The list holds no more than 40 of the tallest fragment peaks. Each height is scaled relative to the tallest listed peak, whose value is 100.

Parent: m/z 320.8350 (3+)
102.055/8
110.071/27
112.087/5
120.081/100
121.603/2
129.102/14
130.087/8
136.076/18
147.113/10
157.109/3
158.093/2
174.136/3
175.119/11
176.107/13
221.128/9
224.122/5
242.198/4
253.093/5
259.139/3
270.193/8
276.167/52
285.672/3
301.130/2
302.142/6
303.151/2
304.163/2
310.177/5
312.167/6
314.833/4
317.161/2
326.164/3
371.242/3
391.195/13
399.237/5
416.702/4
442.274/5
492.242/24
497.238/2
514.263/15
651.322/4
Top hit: RLEDHYK
ID confidence: confident, 99%
Modifications: none
Theoretical neutral mass: 959.4825 Da
Precursor error: +0.7 ppm
Intensity explained: 36%
Cleavages seen: 5 of 6
Protein's organism: Bombyx mori
Observed mass: 959.483 Da
Residues whose order the peaks leave open: R1-L2
Explained peaks:
ion	m/z
immonium E	102.055
immonium H	110.071
immonium R-NH3	112.087
y1-H2O	129.102
y1-NH3	130.087
immonium Y	136.076
y1	147.113
y3++	224.122
a2	242.198
b2	270.193
y2	310.177
precursor-H2O+++	314.833
b5-H2O++	317.161
b5++	326.164
a3	371.242
b3	399.237
b4-NH3	497.238
b4	514.263
b5	651.322

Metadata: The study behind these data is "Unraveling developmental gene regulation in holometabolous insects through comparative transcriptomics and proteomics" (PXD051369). Taxonomy: Bombyx mori. Conditions of this sample: material: whole animal; time: pupa, day 3 post-pupation; stage: pupa. Cleaved with trypsin. These are HCD spectra acquired on Orbitrap Exploris 480.